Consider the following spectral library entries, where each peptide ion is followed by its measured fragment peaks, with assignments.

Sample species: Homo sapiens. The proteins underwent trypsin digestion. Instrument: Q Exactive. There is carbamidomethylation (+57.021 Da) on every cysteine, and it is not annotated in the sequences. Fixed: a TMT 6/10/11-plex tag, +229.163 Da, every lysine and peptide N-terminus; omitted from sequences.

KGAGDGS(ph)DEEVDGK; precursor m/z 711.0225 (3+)
110.071 (91)
155.117 (22)
158.130 (32)
158.136 (34)
159.133 (42)
175.118 (40)
175.156 (48)
176.159 (96)
179.118 (19)
183.113 (24)
188.159 (112)
201.123 (24)
229.167 (22)
230.170 (684) <intact tag>
247.197 (25)
248.180 (274)
272.172 (29)
275.171 (46)
276.170 (37)
280.220 (83)
294.218 (43) <b1^2>
322.728 (24) <b2^2>
344.249 (101)
376.275 (133) <y1>
386.757 (42) <b4^2>
390.198 (33)
391.195 (39)
395.270 (43)
395.762 (35)
408.279 (73)
415.286 (21) <y2-18>
429.302 (35)
430.302 (42)
432.290 (38)
433.297 (999) <y2>
443.770 (35)
444.271 (569) <b5^2>
472.782 (67) <b6^2>
477.323 (19)
502.316 (36)
503.301 (19)
507.292 (67) <b7-98^2>
515.804 (28)
516.297 (38)
528.813 (48)
530.311 (22) <y3-18>
531.297 (58) <y3-17>
547.322 (24)
548.324 (572) <y3>
555.799 (45)
559.432 (28) <a1>
564.305 (26)
564.805 (543) <b8-98^2>
573.811 (155)
587.427 (71) <b1>
615.330 (87)
620.321 (35)
624.333 (26)
629.327 (213) <b9-98^2>
638.332 (68)
644.448 (30) <b2>
647.392 (178) <y4>
661.901 (30)
670.908 (19)
678.364 (92) <precursor-98^3>
679.850 (129)
684.363 (30)
684.841 (29)
687.491 (27) <a3>
688.853 (20)
693.848 (166) <b10-98^2>
702.851 (64)
715.485 (29) <b3>
729.409 (66)
730.408 (107)
743.381 (23) <b11-98^2>
752.387 (22)
758.421 (25) <y5-18>
772.505 (21) <b4>
776.433 (54) <y5>
800.895 (35) <b12-98^2>
887.460 (31) <y6-18>
887.531 (96) <b5>
905.475 (48) <y6>
928.967 (25)
937.975 (24)
938.476 (61)
944.552 (20) <b6>
947.479 (29)
970.477 (34)
971.473 (61)
989.486 (22)
1100.518 (27)
1128.603 (37) <b8-98>
1146.532 (39)
1229.550 (24)
1257.638 (23) <b9-98>
1358.682 (21)
1386.677 (25) <b10-98>
1443.648 (26)
Posterior probability: 0.99